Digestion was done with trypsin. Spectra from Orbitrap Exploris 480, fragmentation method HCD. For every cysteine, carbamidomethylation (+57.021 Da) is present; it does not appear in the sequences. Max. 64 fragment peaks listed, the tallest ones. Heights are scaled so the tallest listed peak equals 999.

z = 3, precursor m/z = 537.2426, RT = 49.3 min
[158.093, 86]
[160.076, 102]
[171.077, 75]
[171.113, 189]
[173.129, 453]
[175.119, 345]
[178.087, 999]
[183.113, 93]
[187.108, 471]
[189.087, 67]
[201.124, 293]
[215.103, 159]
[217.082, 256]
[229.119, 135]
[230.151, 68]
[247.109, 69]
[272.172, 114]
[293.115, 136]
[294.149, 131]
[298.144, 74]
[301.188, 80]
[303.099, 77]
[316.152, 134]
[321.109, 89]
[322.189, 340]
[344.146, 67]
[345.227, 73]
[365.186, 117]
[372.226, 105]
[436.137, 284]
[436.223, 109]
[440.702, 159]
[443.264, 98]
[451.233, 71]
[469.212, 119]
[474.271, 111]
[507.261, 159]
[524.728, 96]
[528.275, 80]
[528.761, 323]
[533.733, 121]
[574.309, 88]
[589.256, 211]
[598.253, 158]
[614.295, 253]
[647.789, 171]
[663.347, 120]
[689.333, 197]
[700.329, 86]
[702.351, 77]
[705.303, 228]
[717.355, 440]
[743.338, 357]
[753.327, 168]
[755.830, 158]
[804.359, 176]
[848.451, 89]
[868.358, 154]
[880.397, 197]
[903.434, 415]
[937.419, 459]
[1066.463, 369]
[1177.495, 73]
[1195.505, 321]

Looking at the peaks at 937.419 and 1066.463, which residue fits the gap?
The two peaks differ by 129.044; this matches glutamate (E), residue mass 129.043.

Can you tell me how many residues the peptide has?
The peptide has 13 residues.

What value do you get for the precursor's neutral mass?
M = (m/z − 1.00728) × 3 = 1608.706 Da.

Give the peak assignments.
int(DV-CO)	187.11
y7	937.42
a2	173.13
y8	1066.46
y5	743.34
y1	175.12
y2	322.19
y9	1195.51
b2	201.12
int(TD)	217.08
y4	614.30
y11^2	705.30
y9-H2O^2	589.26
y6	880.40
y10^2	647.79
int(DV)	215.10
y6^2	440.70
y12^2	755.83
y9^2	598.25
int(EY)	293.12
int(VE)	229.12
b3	316.15
y8^2	533.73
y7^2	469.21
y8-H2O^2	524.73
b2-H2O	183.11
y1-NH3	158.09
b3-H2O	298.14
y9-H2O	1177.50
y3	451.23
int(DVE)	344.15
int(TD-CO)	189.09

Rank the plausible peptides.
VTDVEEGHEYEFR [99%]

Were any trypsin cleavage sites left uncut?
Count: 0.

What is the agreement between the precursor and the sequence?
The computed m/z is 537.2425; the error is therefore +0.2 ppm.